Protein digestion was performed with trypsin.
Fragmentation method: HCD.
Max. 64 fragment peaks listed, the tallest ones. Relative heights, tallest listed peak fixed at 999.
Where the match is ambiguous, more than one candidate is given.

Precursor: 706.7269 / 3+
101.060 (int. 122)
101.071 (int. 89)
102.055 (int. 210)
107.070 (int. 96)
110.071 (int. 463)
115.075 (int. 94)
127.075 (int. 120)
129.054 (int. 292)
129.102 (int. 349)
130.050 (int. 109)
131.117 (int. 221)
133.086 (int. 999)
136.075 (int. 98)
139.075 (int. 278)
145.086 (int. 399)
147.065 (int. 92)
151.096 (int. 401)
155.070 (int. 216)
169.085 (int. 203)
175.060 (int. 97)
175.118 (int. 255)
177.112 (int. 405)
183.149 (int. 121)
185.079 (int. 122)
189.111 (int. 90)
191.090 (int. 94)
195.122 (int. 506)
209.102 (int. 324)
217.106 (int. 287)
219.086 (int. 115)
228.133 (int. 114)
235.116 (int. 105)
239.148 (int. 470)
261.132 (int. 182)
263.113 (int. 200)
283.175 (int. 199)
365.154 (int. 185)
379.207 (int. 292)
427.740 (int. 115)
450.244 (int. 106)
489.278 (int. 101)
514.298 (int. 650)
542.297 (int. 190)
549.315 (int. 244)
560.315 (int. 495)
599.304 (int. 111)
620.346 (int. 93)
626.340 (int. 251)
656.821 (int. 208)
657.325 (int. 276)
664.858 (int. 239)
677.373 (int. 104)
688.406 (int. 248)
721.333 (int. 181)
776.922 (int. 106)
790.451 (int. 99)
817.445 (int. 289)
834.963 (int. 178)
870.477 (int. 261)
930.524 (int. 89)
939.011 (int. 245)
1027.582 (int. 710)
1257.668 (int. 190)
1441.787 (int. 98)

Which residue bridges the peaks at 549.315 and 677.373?
The gap comes to 128.058. The residue that fits is glutamine (Q), residue mass 128.059.

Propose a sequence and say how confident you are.
IQHAVQLATEPLEKAVQSR
Conf.: almost certain, 99%

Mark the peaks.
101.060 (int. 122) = none
101.071 (int. 89) = immonium Q
102.055 (int. 210) = immonium E
107.070 (int. 96) = none
110.071 (int. 463) = immonium H
115.075 (int. 94) = none
127.075 (int. 120) = none
129.054 (int. 292) = none
129.102 (int. 349) = none
130.050 (int. 109) = none
131.117 (int. 221) = none
133.086 (int. 999) = none
136.075 (int. 98) = none
139.075 (int. 278) = none
145.086 (int. 399) = none
147.065 (int. 92) = none
151.096 (int. 401) = none
155.070 (int. 216) = none
169.085 (int. 203) = none
175.060 (int. 97) = none
175.118 (int. 255) = y1
177.112 (int. 405) = none
183.149 (int. 121) = none
185.079 (int. 122) = none
189.111 (int. 90) = none
191.090 (int. 94) = none
195.122 (int. 506) = none
209.102 (int. 324) = none
217.106 (int. 287) = none
219.086 (int. 115) = none
228.133 (int. 114) = none
235.116 (int. 105) = none
239.148 (int. 470) = none
261.132 (int. 182) = none
263.113 (int. 200) = none
283.175 (int. 199) = none
365.154 (int. 185) = none
379.207 (int. 292) = b3
427.740 (int. 115) = none
450.244 (int. 106) = b4
489.278 (int. 101) = y4
514.298 (int. 650) = y9²⁺
542.297 (int. 190) = y5-H2O
549.315 (int. 244) = b5
560.315 (int. 495) = y5
599.304 (int. 111) = none
620.346 (int. 93) = y11-H2O²⁺
626.340 (int. 251) = y17³⁺
656.821 (int. 208) = none
657.325 (int. 276) = none
664.858 (int. 239) = y12²⁺
677.373 (int. 104) = b6
688.406 (int. 248) = y6
721.333 (int. 181) = none
776.922 (int. 106) = y14-NH3²⁺
790.451 (int. 99) = b7
817.445 (int. 289) = y7
834.963 (int. 178) = y15²⁺
870.477 (int. 261) = y16²⁺
930.524 (int. 89) = y8
939.011 (int. 245) = y17²⁺
1027.582 (int. 710) = y9
1257.668 (int. 190) = y11
1441.787 (int. 98) = y13